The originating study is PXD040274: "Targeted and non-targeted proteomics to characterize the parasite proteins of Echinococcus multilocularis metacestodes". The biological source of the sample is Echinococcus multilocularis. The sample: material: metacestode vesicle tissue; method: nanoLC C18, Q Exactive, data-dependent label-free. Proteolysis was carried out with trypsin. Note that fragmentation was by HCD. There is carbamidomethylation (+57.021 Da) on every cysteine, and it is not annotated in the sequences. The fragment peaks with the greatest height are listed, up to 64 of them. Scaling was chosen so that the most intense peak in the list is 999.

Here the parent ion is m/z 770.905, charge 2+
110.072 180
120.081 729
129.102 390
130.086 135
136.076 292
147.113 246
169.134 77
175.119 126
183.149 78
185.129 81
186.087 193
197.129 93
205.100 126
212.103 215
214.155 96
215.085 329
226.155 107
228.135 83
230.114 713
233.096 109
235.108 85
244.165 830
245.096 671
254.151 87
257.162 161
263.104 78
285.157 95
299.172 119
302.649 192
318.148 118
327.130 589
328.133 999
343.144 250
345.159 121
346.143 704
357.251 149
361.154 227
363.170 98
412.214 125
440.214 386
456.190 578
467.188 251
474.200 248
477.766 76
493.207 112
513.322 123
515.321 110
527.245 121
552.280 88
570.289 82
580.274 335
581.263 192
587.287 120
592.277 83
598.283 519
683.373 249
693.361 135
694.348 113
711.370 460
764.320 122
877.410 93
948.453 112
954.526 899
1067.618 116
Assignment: [Acetyl]-AMTQIPNDISAIPK - 0.99
Monoisotopic mass: 1539.7967 Da; Share of listed intensity explained: 54%; Protein match: Ras protein m ras (EmuJ_000952100, A0A068YB98); Position in protein: 2-15; Taxon: Echinococcus multilocularis; Measured neutral mass: 1539.795 Da; Order taken from the database: A1-M2, P6-I9, S10-A11
Fragment matches:
147.113 → y1
244.165 → y2
357.251 → y3
515.321 → y5
954.526 → y9
477.766 → y9²⁺
1067.618 → y10
245.096 → b2
346.143 → b3
474.200 → b4
587.287 → b5
129.102 → y1-H2O
130.086 → y1-NH3
226.155 → y2-H2O
328.133 → b3-H2O
456.190 → b4-H2O
318.148 → a3
327.130 → internal PND
343.144 → internal MTQ-H2O
361.154 → internal MTQ
440.214 → internal IPND
527.245 → internal PNDIS
598.283 → internal PNDISA